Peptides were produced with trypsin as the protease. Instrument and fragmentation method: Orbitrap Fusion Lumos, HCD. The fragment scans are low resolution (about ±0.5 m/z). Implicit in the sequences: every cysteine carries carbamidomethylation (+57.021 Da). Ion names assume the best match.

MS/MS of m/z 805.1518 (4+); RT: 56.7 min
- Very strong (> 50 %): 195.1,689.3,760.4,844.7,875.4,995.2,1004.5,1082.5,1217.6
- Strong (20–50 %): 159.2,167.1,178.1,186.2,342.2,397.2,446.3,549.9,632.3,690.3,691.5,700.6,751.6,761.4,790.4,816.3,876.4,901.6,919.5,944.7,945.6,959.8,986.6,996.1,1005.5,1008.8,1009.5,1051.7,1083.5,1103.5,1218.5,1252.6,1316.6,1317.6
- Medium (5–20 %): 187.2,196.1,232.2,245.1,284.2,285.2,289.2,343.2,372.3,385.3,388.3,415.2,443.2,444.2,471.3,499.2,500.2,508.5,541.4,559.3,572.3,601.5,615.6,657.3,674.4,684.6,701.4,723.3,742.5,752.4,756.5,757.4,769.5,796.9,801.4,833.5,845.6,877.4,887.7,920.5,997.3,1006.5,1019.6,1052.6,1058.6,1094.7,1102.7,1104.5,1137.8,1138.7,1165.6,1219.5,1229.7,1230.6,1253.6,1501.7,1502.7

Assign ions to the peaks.
159.2	immonium W
167.1	a2
195.1	b2
232.2	y2
342.2	b3
415.2	a4
443.2	b4
446.3	y4
508.5	b9 2+
572.3	b5
632.3	y6
689.3	y7
690.3	y7 isotope
751.6	y15 2+
760.4	y8
761.4	y8 isotope
816.3	b7
844.7	y16 2+
875.4	y9
876.4	y9 isotope
887.7	b16 2+
944.7	y18 2+
995.2	y19 2+
1004.5	y10
1005.5	y10 isotope
1051.7	y20 2+
1103.5	y11
1104.5	y11 isotope
1137.8	y22 2+
1217.6	y12
1218.5	y12 isotope
1229.7	b22 2+ or b11
1316.6	y13
1317.6	y13 isotope
1501.7	y15
1502.7	y15 isotope

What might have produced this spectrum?
GHFTEEDKATITSLWGKVNVEDAGGETLGR
Assignment confidence: very high

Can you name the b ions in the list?
b2, b3, b4, b5, b7, b9 and b16.